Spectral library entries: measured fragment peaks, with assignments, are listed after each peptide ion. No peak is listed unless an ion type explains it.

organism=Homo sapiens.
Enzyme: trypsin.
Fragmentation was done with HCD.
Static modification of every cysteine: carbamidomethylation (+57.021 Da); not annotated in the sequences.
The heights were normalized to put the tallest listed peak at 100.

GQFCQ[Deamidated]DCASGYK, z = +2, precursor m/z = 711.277
101.071 16 imm. Q
120.081 35 imm. F
129.102 62 y1-H2O
130.086 18 y1-NH3
133.043 27 imm. C(cam)
136.076 81 imm. Y
147.113 42 y1
158.094 10 a2
169.061 32 b2-NH3
186.088 100 b2
310.176 6 y2
367.198 7 y3
454.228 16 y4
525.269 6 y5
912.341 19 y8-NH3
929.363 21 y8
1089.387 22 y9
1236.463 19 y10
Estimated confidence: 99%

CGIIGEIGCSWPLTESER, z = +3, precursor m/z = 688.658
102.055 5 imm. E
133.043 9 a1
143.118 5 internal GI-CO
159.091 77 imm. W
171.113 6 internal GI
175.119 13 y1
183.149 15 internal PL-CO
187.071 4 internal GE
199.180 7 internal II-CO
211.144 11 internal PL
215.140 6 internal LT
218.059 11 b2
227.175 5 internal II
246.124 5 internal SW-CO
274.119 4 internal SW
300.155 5 internal IGE
303.147 5 a3
331.143 26 b3
391.194 6 y3
407.208 6 y7-H2O++
416.213 34 y7++
444.226 9 b4
520.235 7 y4
621.281 21 y5
630.289 15 b6
734.372 11 y6
743.374 14 b7
831.419 100 y7
1017.504 6 y8
1047.462 6 b10
1104.526 8 y9
Estimated confidence: 99%

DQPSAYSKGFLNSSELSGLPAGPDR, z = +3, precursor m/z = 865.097
129.067 1 internal AG
175.120 7 y1
202.084 3 internal NS
226.084 3 b2-H2O
227.068 6 b2-NH3
228.136 2 internal LN
238.121 2 internal PSA-H2O
244.095 16 b2
256.130 2 internal PSA
306.661 8 y6++
387.202 4 y3
419.197 2 internal PSAY
444.225 13 y4
481.207 2 b5-H2O
515.263 4 y5
595.290 3 y6-NH3
612.315 100 y6
634.325 3 y13-H2O++
725.401 7 y7
782.422 35 y8
797.372 1 b15-H2O++
869.455 42 y9
966.510 2 y19++
982.539 18 y10
1048.034 2 y20++
1081.509 2 b10
1083.551 2 y21++
1111.586 8 y11
1127.074 1 y22++
1166.594 3 y23-H2O++
1175.598 16 y23++
1198.616 8 y12
1285.649 6 y13
1399.702 3 y14
1512.776 2 y15
1716.874 2 y17
Estimated confidence: 99%